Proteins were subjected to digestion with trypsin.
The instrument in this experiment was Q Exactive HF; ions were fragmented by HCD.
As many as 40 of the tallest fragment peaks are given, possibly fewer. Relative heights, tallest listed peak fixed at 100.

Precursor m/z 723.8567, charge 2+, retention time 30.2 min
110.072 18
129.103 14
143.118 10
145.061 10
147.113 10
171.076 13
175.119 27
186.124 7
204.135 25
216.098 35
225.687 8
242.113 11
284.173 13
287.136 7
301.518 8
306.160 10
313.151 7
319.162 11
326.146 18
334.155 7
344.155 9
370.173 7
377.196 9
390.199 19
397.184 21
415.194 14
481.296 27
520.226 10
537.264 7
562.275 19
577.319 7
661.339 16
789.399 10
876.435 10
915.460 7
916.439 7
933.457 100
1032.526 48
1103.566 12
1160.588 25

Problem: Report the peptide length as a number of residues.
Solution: Residues: 16.

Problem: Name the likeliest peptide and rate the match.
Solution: {"SGAAGAVGSQVGQMAR": 0.90}

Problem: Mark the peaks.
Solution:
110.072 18 ?
129.103 14 ?
143.118 10 ?
145.061 10 b2
147.113 10 ?
171.076 13 ?
175.119 27 y1
186.124 7 ?
204.135 25 ?
216.098 35 b3
225.687 8 ?
242.113 11 ?
284.173 13 ?
287.136 7 b4
301.518 8 ?
306.160 10 ?
313.151 7 ?
319.162 11 ?
326.146 18 b5-H2O
334.155 7 ?
344.155 9 b5
370.173 7 ?
377.196 9 y3
390.199 19 ?
397.184 21 b6-H2O
415.194 14 b6
481.296 27 ?
520.226 10 ?
537.264 7 ?
562.275 19 y5
577.319 7 ?
661.339 16 y6
789.399 10 y7
876.435 10 y8
915.460 7 ?
916.439 7 y9-NH3
933.457 100 y9
1032.526 48 y10
1103.566 12 y11
1160.588 25 y12